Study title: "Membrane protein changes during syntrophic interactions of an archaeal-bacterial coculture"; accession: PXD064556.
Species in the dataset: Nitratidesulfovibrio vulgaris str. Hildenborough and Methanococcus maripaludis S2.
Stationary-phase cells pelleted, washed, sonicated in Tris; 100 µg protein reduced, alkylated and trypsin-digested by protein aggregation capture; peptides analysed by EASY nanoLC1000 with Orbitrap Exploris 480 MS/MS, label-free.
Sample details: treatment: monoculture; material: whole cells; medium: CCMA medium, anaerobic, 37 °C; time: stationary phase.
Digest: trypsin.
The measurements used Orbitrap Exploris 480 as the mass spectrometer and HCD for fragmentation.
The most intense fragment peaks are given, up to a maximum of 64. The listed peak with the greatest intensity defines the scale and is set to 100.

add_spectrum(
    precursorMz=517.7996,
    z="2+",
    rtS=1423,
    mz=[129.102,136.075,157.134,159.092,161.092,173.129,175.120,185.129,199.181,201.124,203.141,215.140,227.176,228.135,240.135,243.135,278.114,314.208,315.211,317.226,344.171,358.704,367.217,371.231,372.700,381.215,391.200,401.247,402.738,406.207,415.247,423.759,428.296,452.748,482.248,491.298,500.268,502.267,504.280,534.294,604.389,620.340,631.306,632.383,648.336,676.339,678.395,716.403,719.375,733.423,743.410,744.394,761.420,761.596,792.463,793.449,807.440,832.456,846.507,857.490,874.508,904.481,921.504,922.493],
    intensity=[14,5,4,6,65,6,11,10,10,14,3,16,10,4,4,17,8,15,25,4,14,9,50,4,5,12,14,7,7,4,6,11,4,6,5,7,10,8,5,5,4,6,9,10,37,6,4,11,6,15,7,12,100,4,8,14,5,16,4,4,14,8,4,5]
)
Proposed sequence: IEKYNIIAA
Estimated confidence: very high
Other possibilities: -
Formula: C48H79N11O14
Error: +3.7 ppm
Backbone bonds with an ion: 7 of 8
Species: Methanococcus maripaludis
Neutral mass: 1033.585 Da
Peptide ends: one end was not made by the enzyme
Stretches of unproven order: none
Fragment matches: 136.075 (imm. Y), 157.134 (int IA-28), 161.092 (y2), 185.129 (int IA), 199.181 (int II-28), 215.140 (a2), 227.176 (int II), 228.135 (int NI), 243.135 (b2), 278.114 (int YN), 371.231 (b3), 372.700 (b6-17^2+), 381.215 (b6^2+), 391.200 (int YNI), 406.207 (int KYN), 452.748 (y8-17^2+), 504.280 (int YNII), 534.294 (b4), 620.340 (a5), 631.306 (b5-17), 648.336 (b5), 733.423 (a6), 743.410 (b6-18), 744.394 (b6-17), 761.420 (b6), 792.463 (y7), 846.507 (a7), 874.508 (b7), 904.481 (y8-17), 921.504 (y8)